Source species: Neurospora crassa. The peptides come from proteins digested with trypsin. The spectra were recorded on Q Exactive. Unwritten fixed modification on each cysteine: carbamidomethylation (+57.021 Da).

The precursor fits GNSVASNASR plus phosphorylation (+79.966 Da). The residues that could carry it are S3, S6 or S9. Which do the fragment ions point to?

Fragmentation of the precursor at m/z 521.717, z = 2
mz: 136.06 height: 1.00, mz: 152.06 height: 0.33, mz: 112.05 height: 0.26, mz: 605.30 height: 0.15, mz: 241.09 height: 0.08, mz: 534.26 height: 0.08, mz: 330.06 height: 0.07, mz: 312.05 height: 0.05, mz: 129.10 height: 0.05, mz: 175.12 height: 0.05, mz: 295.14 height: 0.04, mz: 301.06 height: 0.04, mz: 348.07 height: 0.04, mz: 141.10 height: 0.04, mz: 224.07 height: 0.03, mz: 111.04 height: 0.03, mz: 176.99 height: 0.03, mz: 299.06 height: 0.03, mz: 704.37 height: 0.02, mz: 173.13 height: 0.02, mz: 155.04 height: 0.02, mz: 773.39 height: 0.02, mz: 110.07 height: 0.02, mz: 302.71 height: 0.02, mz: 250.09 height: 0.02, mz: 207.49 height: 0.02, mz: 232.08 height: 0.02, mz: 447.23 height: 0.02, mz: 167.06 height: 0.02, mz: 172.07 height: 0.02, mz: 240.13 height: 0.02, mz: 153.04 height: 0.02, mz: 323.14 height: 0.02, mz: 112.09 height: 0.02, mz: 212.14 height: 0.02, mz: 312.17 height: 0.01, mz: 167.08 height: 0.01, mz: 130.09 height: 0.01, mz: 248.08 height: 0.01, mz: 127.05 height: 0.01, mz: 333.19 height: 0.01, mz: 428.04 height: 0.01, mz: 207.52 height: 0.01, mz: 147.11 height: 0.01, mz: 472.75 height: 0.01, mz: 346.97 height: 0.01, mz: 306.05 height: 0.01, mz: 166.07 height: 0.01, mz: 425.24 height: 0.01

A fit to y5 at 534.26, y6 at 605.30 and y7 at 704.37 is obtained with S3 and not with S6. There is a fit between y5 at 534.26, y6 at 605.30 and y7 at 704.37 and S3, and none between y5 at 534.26, y6 at 605.30 and y7 at 704.37 and S9. S3 is the site: GNS[Phospho]VASNASR.

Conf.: very high
Fragment annotation: immonium R-NH3 112.09; b2-NH3 155.04; b2 172.07; y1 175.12; b3-H3PO4 241.09; y3 333.19; y4 447.23; y5 534.26; y6 605.30; y7 704.37; y8-H3PO4 773.39